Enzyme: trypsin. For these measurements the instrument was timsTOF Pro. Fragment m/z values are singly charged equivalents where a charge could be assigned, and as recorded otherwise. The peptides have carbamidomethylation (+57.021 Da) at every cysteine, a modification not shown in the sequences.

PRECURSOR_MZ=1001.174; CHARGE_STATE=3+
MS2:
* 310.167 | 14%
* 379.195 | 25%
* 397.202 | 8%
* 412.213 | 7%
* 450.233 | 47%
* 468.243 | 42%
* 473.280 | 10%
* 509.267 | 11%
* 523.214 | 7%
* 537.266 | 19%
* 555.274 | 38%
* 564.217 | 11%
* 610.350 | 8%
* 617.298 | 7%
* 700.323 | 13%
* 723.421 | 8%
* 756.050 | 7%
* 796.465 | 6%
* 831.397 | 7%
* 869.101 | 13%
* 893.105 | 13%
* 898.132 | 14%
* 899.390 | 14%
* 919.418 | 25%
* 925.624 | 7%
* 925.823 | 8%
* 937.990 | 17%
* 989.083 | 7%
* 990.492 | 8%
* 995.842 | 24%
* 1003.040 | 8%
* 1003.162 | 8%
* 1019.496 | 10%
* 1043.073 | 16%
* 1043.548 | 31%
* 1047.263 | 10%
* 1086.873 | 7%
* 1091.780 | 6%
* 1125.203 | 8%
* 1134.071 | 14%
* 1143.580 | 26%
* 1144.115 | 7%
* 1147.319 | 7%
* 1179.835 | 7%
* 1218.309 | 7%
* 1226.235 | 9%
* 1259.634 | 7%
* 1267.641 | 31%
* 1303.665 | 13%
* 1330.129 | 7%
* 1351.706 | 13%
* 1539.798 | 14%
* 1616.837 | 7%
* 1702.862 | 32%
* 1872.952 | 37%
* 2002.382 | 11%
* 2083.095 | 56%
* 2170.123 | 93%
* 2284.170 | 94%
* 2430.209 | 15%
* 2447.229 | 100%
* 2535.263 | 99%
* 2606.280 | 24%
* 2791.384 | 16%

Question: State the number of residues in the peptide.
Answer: Number of residues: 28.

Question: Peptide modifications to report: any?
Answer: Yes. The peptide carries the following: cyclisation to pyroglutamate on the N-terminus.

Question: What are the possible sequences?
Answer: (-17.03)-QVVSASYNSPIGLYSTSNIQDALHGQLR (very high)

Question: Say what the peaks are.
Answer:
| m/z | ion |
|---|---|
| 379.195 | b4-H2O |
| 397.202 | b4 |
| 450.233 | b5-H2O |
| 468.243 | b5 |
| 473.280 | y4 |
| 537.266 | b6-H2O |
| 555.274 | b6 |
| 610.350 | y5 |
| 700.323 | b7-H2O |
| 723.421 | y6 |
| 919.418 | b9 |
| 1134.071 | y21-NH3^2 |
| 1267.641 | y23^2 |
| 1351.706 | y12 |
| 1539.798 | y14 |
| 1702.862 | y15 |
| 1872.952 | y17 |
| 2083.095 | y19 |
| 2170.123 | y20 |
| 2284.170 | y21 |
| 2430.209 | y22-NH3 |
| 2447.229 | y22 |
| 2791.384 | y26 |